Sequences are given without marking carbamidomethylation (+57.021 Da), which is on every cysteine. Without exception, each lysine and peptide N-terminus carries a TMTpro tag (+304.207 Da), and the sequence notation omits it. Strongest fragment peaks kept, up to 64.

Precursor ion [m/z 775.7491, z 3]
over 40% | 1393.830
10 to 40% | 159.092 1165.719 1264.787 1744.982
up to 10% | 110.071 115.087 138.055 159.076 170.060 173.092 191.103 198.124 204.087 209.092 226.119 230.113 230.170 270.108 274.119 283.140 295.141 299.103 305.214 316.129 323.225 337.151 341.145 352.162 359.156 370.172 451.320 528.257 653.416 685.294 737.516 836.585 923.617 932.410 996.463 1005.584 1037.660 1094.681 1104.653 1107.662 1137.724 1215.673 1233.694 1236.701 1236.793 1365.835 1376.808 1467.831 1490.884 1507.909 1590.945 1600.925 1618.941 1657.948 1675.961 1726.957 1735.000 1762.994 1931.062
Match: KVSNGAVEPQGSWEGTA (0.99)
Modifications: only the fixed ones
Molecular formula: C89[13C]14H163N23[15N]4O33
Monoisotopic mass: 2324.2258 Da
Mass error: -0.1 ppm
Explained intensity: 84%
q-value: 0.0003
Species: Rattus norvegicus
Measured neutral mass: 2324.225 Da
Residues whose order the peaks leave open: W13-G15, T16-A17
Assigned peaks: 191.10 [y2+], 932.41 [y9+], 737.52 [b1+], 836.59 [b2+], 923.62 [b3+], 1037.66 [b4+], 1094.68 [b5+], 1165.72 [b6+], 1264.79 [b7+], 1393.83 [b8+], 1490.88 [b9+], 1618.94 [b10+], 1675.96 [b11+], 1762.99 [b12+], 173.09 [y2-H2O+], 230.11 [y3-H2O+], 359.16 [y4-H2O+], 1376.81 [b8-NH3+], 1600.93 [b10-H2O+], 1657.95 [b11-H2O+], 1744.98 [b12-H2O+], 1931.06 [b13-H2O+], 1137.72 [a6+], 1236.79 [a7+], 1365.84 [a8+], 1590.95 [a10+], 1735.00 [a12+], 159.08 [GT internal], 198.12 [PQ-CO internal], 226.12 [PQ internal], 274.12 [SW internal], 283.14 [PQG internal], 316.13 [WE internal], 370.17 [PQGS internal], 685.29 [PQGSWE internal], 159.09 [immonium W], 305.21 [tag ion]

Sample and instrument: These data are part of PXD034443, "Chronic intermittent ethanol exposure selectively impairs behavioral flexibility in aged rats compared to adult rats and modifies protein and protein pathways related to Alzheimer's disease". The sample originates from Rattus norvegicus. Sample details: material: hippocampus; time: aged (70 weeks old at start); tmt mix: ethanol gavage and water gavage rats; fraction: 2. Cleavage enzyme: trypsin. These spectra were measured on Q Exactive HF.